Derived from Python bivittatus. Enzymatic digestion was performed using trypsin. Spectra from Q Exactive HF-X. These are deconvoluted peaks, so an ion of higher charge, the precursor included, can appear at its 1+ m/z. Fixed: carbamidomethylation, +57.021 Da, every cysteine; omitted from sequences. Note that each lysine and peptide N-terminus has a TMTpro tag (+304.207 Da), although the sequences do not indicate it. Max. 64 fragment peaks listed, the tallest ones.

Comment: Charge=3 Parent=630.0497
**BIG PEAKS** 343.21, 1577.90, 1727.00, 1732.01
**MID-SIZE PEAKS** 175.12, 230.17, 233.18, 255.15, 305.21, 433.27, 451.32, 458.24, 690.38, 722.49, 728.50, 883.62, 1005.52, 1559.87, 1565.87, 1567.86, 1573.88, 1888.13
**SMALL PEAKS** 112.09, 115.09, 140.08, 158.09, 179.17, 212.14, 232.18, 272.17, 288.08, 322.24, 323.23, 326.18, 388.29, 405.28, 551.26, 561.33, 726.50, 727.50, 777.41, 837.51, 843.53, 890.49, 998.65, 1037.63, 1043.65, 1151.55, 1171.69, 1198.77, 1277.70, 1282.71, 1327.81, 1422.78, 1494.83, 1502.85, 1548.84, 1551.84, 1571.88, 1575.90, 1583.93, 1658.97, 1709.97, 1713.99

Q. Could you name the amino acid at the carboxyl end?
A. That is lysine (K).

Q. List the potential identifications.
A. QQESIDKK
Estimated confidence: 0.99
Other contenders: none found

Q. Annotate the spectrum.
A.
mz,ion
1888.13,precursor
1005.52,b6
433.27,b1
305.21,cleaved tag
451.32,y1
883.62,y2
690.38,b3
777.41,b4
1198.77,y5
405.28,a1
561.33,b2
998.65,y3
890.49,b5
1327.81,y6

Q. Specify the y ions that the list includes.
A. y1, y2, y3, y5 and y6.

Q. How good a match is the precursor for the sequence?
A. The deviation from the calculated m/z of 630.0488 is +1.4 ppm.

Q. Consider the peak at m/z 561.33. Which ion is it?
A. The ion at m/z 561.33 is b2, corresponding to the first 2 residues (QQ), charge 1+.

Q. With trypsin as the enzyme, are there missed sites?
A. Cleavage did not occur after K7; the total is 1.